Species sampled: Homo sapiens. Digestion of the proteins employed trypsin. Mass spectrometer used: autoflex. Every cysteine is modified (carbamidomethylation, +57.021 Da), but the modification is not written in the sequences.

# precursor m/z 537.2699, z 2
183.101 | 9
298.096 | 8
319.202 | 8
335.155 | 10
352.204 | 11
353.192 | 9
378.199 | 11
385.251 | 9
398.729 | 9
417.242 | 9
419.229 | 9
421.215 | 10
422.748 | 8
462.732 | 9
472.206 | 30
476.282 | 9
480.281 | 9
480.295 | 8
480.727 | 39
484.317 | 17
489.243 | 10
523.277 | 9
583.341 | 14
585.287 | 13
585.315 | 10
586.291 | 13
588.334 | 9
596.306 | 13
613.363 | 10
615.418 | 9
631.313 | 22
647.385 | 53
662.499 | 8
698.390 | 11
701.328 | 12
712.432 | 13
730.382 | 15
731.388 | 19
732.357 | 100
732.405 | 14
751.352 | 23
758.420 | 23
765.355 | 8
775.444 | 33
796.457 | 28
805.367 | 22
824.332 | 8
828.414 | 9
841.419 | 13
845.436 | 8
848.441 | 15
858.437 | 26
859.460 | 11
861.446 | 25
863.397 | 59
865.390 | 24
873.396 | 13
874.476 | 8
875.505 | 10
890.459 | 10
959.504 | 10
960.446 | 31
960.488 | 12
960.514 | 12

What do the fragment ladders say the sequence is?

The precursor has m/z 537.2699 and charge 2+, which gives a neutral mass of 1072.525 Da.

Beginning at water plus a proton (19.018), read the y ions from the C-terminus:
y ion 472.206: +453.188 = a stretch of undetermined residues
y ion 585.287: +113.081 = L/I
y ion 732.357: +147.070 = F
y ion 863.397: +131.040 = M
y ion 960.446: +97.049 = P
Going from the last y ion to the whole peptide (MH+): 113.09 = L/I

The steps fix LPMFL[gap 453.188], where a mass stands for residues that they leave open. Leu and Ile weigh the same, so both are written L.

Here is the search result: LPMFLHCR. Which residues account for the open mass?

453.188 Da is HC[Carbamidomethyl]R, whose residues add up to 453.191.
Total: 1072.531 Da calculated, 1072.525 Da from the precursor.

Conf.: almost certain
Explained peaks:
472.206 → y3
480.727 → y7^2
489.243 → b4
585.287 → y4
732.357 → y5
863.397 → y6
960.446 → y7